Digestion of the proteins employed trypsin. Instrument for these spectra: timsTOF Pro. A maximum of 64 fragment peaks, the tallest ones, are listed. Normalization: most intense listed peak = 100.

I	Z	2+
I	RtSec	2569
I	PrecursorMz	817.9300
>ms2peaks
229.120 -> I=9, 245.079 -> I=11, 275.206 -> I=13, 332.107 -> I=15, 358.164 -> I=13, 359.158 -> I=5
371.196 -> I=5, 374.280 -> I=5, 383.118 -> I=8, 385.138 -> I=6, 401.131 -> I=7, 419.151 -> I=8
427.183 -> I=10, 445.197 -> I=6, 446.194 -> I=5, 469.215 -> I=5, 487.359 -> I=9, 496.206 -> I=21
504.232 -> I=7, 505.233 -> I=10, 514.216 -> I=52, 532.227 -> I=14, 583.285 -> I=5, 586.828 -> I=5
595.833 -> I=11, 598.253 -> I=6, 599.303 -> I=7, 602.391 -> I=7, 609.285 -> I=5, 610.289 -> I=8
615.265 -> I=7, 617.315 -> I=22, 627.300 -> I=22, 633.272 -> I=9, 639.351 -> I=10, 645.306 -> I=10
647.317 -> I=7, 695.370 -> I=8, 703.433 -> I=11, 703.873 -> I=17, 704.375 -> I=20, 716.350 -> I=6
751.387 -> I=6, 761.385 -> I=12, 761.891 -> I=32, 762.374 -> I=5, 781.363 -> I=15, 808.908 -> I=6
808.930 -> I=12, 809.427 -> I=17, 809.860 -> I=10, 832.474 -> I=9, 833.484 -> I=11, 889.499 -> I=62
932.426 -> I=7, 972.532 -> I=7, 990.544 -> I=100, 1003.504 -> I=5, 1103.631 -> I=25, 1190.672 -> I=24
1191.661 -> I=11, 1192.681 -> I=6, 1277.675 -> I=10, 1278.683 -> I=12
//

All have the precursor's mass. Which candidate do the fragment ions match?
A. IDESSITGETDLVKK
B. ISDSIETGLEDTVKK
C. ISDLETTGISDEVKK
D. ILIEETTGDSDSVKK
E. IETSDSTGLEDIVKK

Option A. The number of matched b and y ions is 21 for A, 7 for B, 3 for C, 3 for D and 6 for E.

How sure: 99%
Explained peaks: 990.544 = y_9 | 889.499 = y_8 | 514.216 = b_5-H2O | 1103.631 = y_10 | 1190.672 = y_11 | 627.300 = b_6-H2O | 617.315 = a_6 | 704.375 = y_13 2+ iso1 | 809.427 = parent-NH3 2+ | 703.873 = y_13 2+ | 332.107 = DES internal | 532.227 = b_5 | 275.206 = y_2 | 358.164 = b_3 | 1278.683 = y_12 iso1 | 761.385 = y_14 2+ | 808.930 = parent-H2O 2+ | 703.433 = y_6 | 595.833 = y_11 2+ | 245.079 = DE internal | 639.351 = y_12 2+ | 1277.675 = y_12 | 427.183 = b_4-H2O | 645.306 = b_6 | 229.120 = b_2 | 487.359 = y_4 | 832.474 = y_7 | 695.370 = y_13-NH3 2+ | 504.232 = a_5 | 932.426 = b_9 | 602.391 = y_5 | 972.532 = y_9-H2O | 445.197 = b_4 | 374.280 = y_3 | 586.828 = y_11-H2O 2+